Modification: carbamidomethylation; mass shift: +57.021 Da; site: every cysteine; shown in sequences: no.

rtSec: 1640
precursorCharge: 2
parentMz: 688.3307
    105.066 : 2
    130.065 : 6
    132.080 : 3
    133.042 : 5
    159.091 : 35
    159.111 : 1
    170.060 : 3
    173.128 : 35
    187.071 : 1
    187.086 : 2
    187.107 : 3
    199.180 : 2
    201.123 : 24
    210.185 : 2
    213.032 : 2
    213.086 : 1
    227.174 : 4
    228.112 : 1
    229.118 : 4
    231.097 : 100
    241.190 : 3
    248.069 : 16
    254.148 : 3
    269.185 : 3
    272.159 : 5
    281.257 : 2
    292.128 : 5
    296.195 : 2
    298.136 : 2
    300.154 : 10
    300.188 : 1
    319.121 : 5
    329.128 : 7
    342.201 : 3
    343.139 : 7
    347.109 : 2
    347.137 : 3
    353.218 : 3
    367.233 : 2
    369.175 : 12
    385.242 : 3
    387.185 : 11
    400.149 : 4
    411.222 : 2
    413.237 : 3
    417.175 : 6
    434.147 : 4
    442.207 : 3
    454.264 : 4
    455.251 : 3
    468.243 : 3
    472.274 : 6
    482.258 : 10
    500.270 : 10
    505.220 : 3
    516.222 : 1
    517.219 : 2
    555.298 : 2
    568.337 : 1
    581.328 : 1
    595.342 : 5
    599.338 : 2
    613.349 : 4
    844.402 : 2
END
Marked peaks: 231.097 = y2, 417.175 = y3, 201.123 = b2, 272.159 = b3, 387.185 = b4, 500.270 = b5, 613.349 = b6, 213.086 = y2-H2O, 254.148 = b3-H2O, 369.175 = b4-H2O, 482.258 = b5-H2O, 595.342 = b6-H2O, 173.128 = a2, 472.274 = a5, 159.111 = internal-VS-CO, 187.071 = internal-AD, 187.107 = internal-VS, 199.180 = internal-LI-CO, 227.174 = internal-LI, 229.118 = internal-DL, 248.069 = internal-SC, 300.154 = internal-LAD, 300.188 = internal-IVS, 329.128 = internal-VSC-H2O, 342.201 = internal-DLI, 347.137 = internal-VSC, 413.237 = internal-LADL, 434.147 = internal-SCW, 133.042 = immonium C(cam), 159.091 = immonium W
Sequences that fit: {"SLADLIVSCWPD": "99%"}
Mods: only the fixed ones
Molecular formula: C61H94N14O20S
Theoretical neutral mass: 1374.6490 Da
Protein: NACHT, LRR and PYD domains-containing protein 3 (Nlrp3, Q8R4B8)
Species: Mus musculus
Measured neutral mass: 1374.647 Da
Specificity: one end was not made by the enzyme
Residues whose order the peaks leave open: S1-L2, V7-C9, P11-D12

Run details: Sample origin: Mus musculus. Peptides were produced with trypsin as the protease. Precursors were fragmented using HCD; instrument: Q Exactive HF.